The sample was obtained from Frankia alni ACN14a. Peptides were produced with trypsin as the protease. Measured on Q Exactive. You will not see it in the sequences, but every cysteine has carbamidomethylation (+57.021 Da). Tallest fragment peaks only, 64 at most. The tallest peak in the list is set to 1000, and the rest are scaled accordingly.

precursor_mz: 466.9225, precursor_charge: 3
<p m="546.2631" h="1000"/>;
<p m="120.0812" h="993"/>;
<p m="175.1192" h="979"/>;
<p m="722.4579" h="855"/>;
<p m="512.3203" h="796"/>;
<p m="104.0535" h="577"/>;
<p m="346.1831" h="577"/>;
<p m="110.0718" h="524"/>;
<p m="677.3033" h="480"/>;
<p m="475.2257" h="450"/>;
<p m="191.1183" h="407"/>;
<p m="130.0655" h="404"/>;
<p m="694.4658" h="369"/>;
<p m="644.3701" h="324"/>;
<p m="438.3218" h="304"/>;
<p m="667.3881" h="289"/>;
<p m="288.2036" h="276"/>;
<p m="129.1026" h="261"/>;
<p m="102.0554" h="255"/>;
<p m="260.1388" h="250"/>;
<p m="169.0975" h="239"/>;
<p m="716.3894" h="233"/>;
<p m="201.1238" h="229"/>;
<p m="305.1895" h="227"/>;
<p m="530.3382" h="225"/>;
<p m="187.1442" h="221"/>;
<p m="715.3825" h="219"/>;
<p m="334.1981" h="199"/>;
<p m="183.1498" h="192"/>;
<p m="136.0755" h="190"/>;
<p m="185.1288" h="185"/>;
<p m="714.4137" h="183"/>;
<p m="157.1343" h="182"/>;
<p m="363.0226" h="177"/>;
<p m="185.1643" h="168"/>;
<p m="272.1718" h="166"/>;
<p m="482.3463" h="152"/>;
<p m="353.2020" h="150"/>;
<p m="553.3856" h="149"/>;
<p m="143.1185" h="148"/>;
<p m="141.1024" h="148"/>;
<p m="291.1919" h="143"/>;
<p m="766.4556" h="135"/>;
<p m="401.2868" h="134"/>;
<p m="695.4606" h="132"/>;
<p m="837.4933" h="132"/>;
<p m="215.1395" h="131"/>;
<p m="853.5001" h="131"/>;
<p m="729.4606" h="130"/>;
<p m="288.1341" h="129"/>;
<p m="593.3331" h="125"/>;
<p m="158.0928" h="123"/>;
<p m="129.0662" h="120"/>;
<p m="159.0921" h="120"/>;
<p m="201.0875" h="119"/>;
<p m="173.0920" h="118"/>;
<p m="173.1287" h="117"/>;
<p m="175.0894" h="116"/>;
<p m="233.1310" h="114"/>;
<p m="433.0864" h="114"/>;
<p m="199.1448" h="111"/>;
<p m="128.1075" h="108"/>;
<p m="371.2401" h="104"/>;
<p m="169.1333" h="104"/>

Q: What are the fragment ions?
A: 175.1192 = y1 +R | 346.1831 = y3 +GN | 475.2257 = y4 +E | 546.2631 = y5 +A | 677.3033 = y6 +M | 512.3203 = b4 | 305.1895 = b5++ +P | 722.4579 = b6 +L | 853.5001 = b7 +M | 158.0928 = y1-NH3 | 191.1183 = b3-H2O++ | 102.0554 = a1 | 371.2401 = a3 | 694.4658 = a6 | 173.0920 = AE-CO internal | 201.0875 = AE internal | 104.0535 = M immonium

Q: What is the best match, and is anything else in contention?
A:
1. ERLLPLMAEGNR (99%)

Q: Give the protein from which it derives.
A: NADH dehydrogenase/NAD(P)H nitroreductase (FRAAL5471, Q0REK4), residues 75 to 86.